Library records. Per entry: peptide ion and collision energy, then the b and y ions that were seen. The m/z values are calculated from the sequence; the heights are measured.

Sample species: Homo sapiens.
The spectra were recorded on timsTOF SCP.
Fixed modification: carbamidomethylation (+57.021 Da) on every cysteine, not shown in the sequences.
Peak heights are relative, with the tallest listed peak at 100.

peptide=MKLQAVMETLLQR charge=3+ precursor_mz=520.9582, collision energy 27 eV
303.178 <43> <y_2> | 416.262 <100> <y_3> | 466.241 <8> <b_8^2+> |
529.346 <28> <y_4> | 572.323 <58> <b_5> | 630.393 <46> <y_5> |
671.391 <22> <b_6> | 759.436 <58> <y_6> | 890.476 <51> <y_7>

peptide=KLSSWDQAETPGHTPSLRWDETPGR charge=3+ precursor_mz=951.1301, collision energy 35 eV
242.186 <63> <b_2> | 329.218 <64> <b_3> | 416.250 <54> <b_4> |
430.241 <47> <y_4> | 559.283 <100> <y_5> | 717.357 <67> <b_6> |
853.424 <96> <y_15^2+> | 860.390 <19> <y_7> | 968.469 <52> <y_17^2+> |
1003.988 <43> <y_18^2+>

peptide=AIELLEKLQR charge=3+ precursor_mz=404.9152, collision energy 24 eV
337.203 <76> <y_5^2+> | 393.745 <100> <y_6^2+> | 416.262 <50> <y_3> |
450.287 <89> <y_7^2+> | 514.809 <72> <y_8^2+> | 544.357 <47> <y_4> |
571.351 <70> <y_9^2+> | 673.399 <64> <y_5> | 786.483 <46> <y_6>

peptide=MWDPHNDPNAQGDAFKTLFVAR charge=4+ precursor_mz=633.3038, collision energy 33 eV
246.156 <71> <y_2> | 318.127 <46> <b_2> | 334.136 <54> <b_5^2+> |
345.224 <79> <y_3> | 433.154 <40> <b_3> | 492.293 <75> <y_4> |
605.377 <65> <y_5> | 612.840 <100> <y_11^2+> | 667.266 <56> <b_5> |
676.870 <37> <y_12^2+> | 706.425 <52> <y_6> | 712.388 <85> <y_13^2+> |
769.410 <52> <y_14^2+> | 817.936 <75> <y_15^2+> | 834.520 <80> <y_7> |
896.336 <9> <b_7> | 932.471 <43> <y_17^2+> | 981.588 <45> <y_8> |
1178.468 <21> <b_10> | 1224.674 <28> <y_11>

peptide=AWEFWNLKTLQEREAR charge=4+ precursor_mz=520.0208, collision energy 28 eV
258.124 <63> <b_2> | 375.199 <55> <y_3> | 451.246 <69> <y_7^2+> |
501.770 <69> <y_8^2+> | 531.300 <62> <y_4> | 565.817 <100> <y_9^2+> |
622.359 <72> <y_10^2+> | 679.381 <57> <y_11^2+> | 772.421 <53> <y_12^2+> |
901.485 <26> <y_7>

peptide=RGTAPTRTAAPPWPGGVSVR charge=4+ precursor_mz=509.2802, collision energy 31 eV
274.187 <36> <y_2> | 336.195 <25> <y_7^2+> | 361.219 <20> <y_3> |
370.712 <37> <b_7^2+> | 386.215 <26> <b_4> | 421.236 <43> <b_8^2+> |
456.754 <37> <b_9^2+> | 460.288 <39> <y_4> | 492.273 <100> <b_10^2+> |
517.309 <24> <y_5> | 540.799 <15> <b_11^2+> | 574.331 <64> <y_6> |
584.315 <19> <b_6> | 589.325 <23> <b_12^2+> | 671.383 <46> <y_7> |
841.464 <16> <b_8> | 857.463 <9> <y_8>

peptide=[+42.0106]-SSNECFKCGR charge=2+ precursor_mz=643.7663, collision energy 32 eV
232.140 <42> <y_2> | 331.125 <94> <b_3> | 392.171 <44> <y_3> |
460.167 <100> <b_4> | 520.266 <88> <y_4> | 620.198 <45> <b_5> |
667.334 <68> <y_5> | 767.266 <44> <b_6> | 827.365 <42> <y_6> |
956.408 <53> <y_7> | 1070.451 <52> <y_8>

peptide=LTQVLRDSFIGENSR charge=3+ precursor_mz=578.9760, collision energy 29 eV
262.151 <14> <y_2> | 338.175 <17> <y_6^2+> | 343.198 <18> <b_3> |
376.194 <18> <y_3> | 413.743 <21> <b_7^2+> | 457.259 <29> <b_8^2+> |
505.237 <14> <y_4> | 562.258 <100> <y_5> | 590.789 <14> <y_10^2+> |
647.331 <31> <y_11^2+> | 675.342 <33> <y_6> | 680.367 <4> <b_12^2+> |
696.865 <22> <y_12^2+> | 760.894 <41> <y_13^2+> | 811.418 <63> <y_14^2+> |
822.410 <7> <y_7> | 826.478 <13> <b_7> | 909.442 <6> <y_8> |
913.510 <27> <b_8> | 1024.469 <6> <y_9> | 1060.579 <20> <b_9>

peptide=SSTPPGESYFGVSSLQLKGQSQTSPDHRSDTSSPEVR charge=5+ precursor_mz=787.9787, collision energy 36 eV
274.187 <85> <y_2> | 403.230 <20> <y_3> | 470.225 <33> <b_5> |
500.283 <45> <y_4> | 567.281 <77> <y_10^2+> | 635.810 <62> <y_11^2+> |
656.289 <45> <b_7> | 741.850 <72> <y_13^2+> | 743.321 <47> <b_8> |
775.394 <15> <y_7> | 785.366 <100> <y_14^2+> | 835.890 <30> <y_15^2+> |
899.919 <36> <y_16^2+> | 906.384 <43> <b_9> | 943.435 <37> <y_17^2+> |
1035.975 <24> <y_19^2+> | 1100.023 <18> <y_20^2+> | 1110.474 <37> <b_11> |
1156.565 <46> <y_21^2+> | 1209.542 <20> <b_12>

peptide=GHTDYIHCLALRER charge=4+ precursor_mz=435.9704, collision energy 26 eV
296.135 <12> <b_3> | 304.162 <9> <y_2> | 322.696 <7> <y_5^2+> |
379.238 <36> <y_6^2+> | 411.162 <32> <b_4> | 412.688 <16> <b_7^2+> |
459.253 <48> <y_7^2+> | 460.263 <7> <y_3> | 527.782 <100> <y_8^2+> |
573.347 <6> <y_4> | 574.226 <17> <b_5> | 584.324 <22> <y_9^2+> |
644.384 <12> <y_5> | 719.356 <17> <b_12^2+> | 723.370 <21> <y_11^2+> |
757.468 <13> <y_6> | 1054.557 <7> <y_8>